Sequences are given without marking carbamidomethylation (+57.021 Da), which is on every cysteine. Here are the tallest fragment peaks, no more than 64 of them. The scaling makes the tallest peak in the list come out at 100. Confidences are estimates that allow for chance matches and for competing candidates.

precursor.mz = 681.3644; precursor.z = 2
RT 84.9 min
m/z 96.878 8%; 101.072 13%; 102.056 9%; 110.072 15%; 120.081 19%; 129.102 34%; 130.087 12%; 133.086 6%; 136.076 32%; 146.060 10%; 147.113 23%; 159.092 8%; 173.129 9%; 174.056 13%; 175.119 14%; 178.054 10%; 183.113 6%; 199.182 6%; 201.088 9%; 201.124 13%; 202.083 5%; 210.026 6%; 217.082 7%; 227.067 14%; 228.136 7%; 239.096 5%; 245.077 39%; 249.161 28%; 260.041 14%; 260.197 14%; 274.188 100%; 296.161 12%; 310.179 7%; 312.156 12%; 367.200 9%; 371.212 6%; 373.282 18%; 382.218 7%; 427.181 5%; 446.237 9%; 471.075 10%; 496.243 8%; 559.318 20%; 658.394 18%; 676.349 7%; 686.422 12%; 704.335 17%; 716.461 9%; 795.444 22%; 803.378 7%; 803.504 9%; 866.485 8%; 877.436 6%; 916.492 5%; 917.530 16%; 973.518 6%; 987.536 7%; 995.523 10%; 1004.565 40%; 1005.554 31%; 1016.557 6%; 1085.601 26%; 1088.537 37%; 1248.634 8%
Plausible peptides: {"(-17.03)-QALAEAHVIGDVR": 0.99}
Modified residues: cyclisation to pyroglutamate on the N-terminus
Chemical formula: C59H96N18O19
Error: +3.2 ppm
Share of listed intensity explained: 35%
Backbone bonds with an ion: 10 of 12
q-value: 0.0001
Organism: Saccharomyces cerevisiae
Residues whose order the peaks leave open: Q1-L3
Assignments: 101.07: Imm-Q; 102.06: Imm-E; 110.07: Imm-H; 175.12: y1; 274.19: y2; 296.16: b3; 367.20: b4; 446.24: y4; 496.24: b5; 559.32: y5; 658.39: y6; 704.34: b7; 795.44: y7; 866.49: y8; 916.49: b9; 973.52: b10; 995.52: y9; 1088.54: b11

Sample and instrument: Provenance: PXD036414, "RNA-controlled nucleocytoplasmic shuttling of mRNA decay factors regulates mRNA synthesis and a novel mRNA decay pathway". This one is from Saccharomyces cerevisiae. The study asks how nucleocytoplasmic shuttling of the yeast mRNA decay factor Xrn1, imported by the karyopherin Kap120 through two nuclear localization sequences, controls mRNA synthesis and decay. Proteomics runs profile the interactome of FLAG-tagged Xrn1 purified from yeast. Sample conditions: treatment: anti-FLAG pull-down (bait Xrn1-FLAG); extract: SDS-PAGE in-gel tryptic digest. Digestion of the proteins employed trypsin. Mass spectrometer Q Exactive, fragmentation HCD.